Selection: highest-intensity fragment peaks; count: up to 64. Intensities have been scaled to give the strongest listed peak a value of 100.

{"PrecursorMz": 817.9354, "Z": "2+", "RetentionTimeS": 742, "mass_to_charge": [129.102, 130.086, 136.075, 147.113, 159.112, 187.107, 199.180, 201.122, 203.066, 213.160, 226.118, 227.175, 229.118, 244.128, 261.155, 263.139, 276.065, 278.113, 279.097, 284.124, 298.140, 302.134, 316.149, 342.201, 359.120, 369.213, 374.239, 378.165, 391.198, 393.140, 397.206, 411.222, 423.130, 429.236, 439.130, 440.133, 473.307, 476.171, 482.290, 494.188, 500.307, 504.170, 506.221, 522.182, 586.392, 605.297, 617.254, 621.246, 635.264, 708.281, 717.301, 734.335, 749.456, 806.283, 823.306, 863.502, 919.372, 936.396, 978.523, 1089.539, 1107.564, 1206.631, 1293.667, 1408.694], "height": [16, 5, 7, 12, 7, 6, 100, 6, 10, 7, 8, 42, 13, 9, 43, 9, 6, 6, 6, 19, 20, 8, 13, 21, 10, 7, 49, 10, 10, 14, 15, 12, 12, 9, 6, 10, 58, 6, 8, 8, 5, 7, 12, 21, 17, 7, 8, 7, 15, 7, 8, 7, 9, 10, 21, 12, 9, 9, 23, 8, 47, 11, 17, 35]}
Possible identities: {"ILDSVEDNYIVLNK": 0.99}
PTMs: none
Elemental formula: C73H119N17O25
Precursor error: -0.0 ppm
Share of listed intensity explained: 75%
Backbone bonds with an ion: 12 of 13
Neutral mass: 1633.856 Da
Fragment ions: a2 (199.18), y4 (473.31), y3 (374.24), y9 (1107.56), y2 (261.16), b2 (227.18), y12 (1408.69), y8 (978.52), EDNY internal (522.18), b3 (342.20), LDS-H2O internal (298.14), DSV-H2O internal (284.12), y11 (1293.67), y5 (586.39), y1-H2O (129.10), DNY internal (393.14), LDS internal (316.15), LD internal (229.12), b4-H2O (411.22), DNYI internal (506.22), y7 (863.50), y1 (147.11), y10 (1206.63), DS internal (203.07), NYI internal (391.20), EDN internal (359.12), y6 (749.46), y2-NH3 (244.13), b4 (429.24), DSV internal (302.13), SV-CO internal (159.11), Imm-Y (136.08), IV internal (213.16), NY internal (278.11), SV internal (187.11), LD-CO internal (201.12), y1-NH3 (130.09)

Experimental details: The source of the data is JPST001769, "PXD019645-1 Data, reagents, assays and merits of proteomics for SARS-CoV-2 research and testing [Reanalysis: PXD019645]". Proteins were cut into peptides with trypsin. The spectra were recorded on Orbitrap Fusion Lumos.